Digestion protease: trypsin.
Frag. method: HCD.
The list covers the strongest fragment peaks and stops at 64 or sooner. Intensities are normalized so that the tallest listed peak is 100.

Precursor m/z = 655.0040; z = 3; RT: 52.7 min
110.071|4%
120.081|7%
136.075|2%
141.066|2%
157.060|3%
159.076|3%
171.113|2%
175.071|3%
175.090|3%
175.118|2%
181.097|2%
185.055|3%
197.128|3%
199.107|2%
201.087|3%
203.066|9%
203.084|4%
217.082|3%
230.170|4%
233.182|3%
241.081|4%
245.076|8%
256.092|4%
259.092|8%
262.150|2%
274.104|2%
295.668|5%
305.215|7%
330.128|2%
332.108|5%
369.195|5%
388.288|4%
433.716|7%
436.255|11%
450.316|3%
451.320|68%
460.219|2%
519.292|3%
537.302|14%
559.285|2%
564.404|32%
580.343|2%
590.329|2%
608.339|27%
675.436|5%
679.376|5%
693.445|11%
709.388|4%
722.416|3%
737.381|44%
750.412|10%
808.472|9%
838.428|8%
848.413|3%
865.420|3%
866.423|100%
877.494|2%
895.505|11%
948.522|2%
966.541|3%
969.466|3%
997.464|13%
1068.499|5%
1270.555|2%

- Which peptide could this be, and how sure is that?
  1. [TMTpro]-MTAEEMASDELK[TMTpro] (99%)

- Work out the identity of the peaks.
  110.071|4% [?]
120.081|7% [?]
136.075|2% [?]
141.066|2% [AS-18 internal]
157.060|3% [?]
159.076|3% [AS internal]
171.113|2% [?]
175.071|3% [SD-28 internal]
175.090|3% [MA-28 internal]
175.118|2% [?]
181.097|2% [?]
185.055|3% [SD-18 internal]
197.128|3% [?]
199.107|2% [?]
201.087|3% [AE internal]
203.066|9% [SD internal]
203.084|4% [MA internal]
217.082|3% [DE-28 internal]
230.170|4% [?]
233.182|3% [?]
241.081|4% [EE-18 internal]
245.076|8% [DE internal]
256.092|4% [ASD-18 internal]
259.092|8% [EE internal]
262.150|2% [?]
274.104|2% [ASD internal]
295.668|5% [?]
305.215|7% [intact tag]
330.128|2% [AEE internal]
332.108|5% [SDE internal]
369.195|5% [?]
388.288|4% [?]
433.716|7% [?]
436.255|11% [b1]
450.316|3% [?]
451.320|68% [y1]
460.219|2% [?]
519.292|3% [b2-18]
537.302|14% [b2]
559.285|2% [?]
564.404|32% [y2]
580.343|2% [a3]
590.329|2% [b3-18]
608.339|27% [b3]
675.436|5% [y3-18]
679.376|5% [?]
693.445|11% [y3]
709.388|4% [a4]
722.416|3% [?]
737.381|44% [b4]
750.412|10% [?]
808.472|9% [y4]
838.428|8% [a5]
848.413|3% [b5-18]
865.420|3% [?]
866.423|100% [b5]
877.494|2% [y5-18]
895.505|11% [y5]
948.522|2% [y6-18]
966.541|3% [y6]
969.466|3% [a6]
997.464|13% [b6]
1068.499|5% [b7]
1270.555|2% [b9]

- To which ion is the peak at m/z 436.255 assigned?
  Ion: b1. m/z: 436.255. Corresponds to the first residue (M), charge 1+.

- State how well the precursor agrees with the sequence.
  The calculated m/z is 655.0051, so the error is -1.7 ppm.

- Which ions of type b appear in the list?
  b1, b2, b3, b4, b5, b6, b7 and b9.